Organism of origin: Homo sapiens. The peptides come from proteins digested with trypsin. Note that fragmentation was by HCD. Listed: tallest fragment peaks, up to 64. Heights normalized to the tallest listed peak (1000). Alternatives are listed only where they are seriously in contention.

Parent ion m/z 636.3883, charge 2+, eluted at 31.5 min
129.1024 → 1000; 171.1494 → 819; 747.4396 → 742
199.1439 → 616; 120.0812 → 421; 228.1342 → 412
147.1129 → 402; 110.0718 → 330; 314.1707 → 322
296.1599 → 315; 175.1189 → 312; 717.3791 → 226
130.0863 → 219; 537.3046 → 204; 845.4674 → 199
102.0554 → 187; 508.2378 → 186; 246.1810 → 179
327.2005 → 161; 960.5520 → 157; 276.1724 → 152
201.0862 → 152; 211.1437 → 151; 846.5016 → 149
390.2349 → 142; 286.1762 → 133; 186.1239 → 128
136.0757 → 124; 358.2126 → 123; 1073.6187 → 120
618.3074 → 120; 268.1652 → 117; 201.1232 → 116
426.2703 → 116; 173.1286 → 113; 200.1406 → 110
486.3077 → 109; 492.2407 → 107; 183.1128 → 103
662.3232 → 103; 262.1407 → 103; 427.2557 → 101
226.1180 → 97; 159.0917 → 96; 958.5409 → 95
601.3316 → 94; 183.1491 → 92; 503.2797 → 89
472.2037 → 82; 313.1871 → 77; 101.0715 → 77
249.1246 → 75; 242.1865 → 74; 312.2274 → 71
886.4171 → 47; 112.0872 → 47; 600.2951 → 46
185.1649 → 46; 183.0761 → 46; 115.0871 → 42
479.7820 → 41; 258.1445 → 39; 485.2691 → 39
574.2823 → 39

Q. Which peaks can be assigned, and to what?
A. immonium F at 120.0812 | y1-H2O at 129.1024 | y1-NH3 at 130.0863 | y1 at 147.1129 | a2 at 171.1494 | b2 at 199.1439 | y2 at 262.1407 | b3 at 312.2274 | internal VIN at 327.2005 | internal PIF at 358.2126 | y3 at 390.2349 | b4 at 426.2703 | internal PIFK at 486.3077 | y4 at 537.3046 | internal PIFKD at 601.3316 | y6 at 747.4396 | y7 at 846.5016 | y8 at 960.5520

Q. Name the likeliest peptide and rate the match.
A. VVINVPIFKDK
Confidence: almost certain, 99%

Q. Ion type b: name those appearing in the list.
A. b2, b3 and b4.

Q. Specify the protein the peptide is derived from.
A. Glutamate--cysteine ligase catalytic subunit (GCLC, P48506), residues 201 to 211.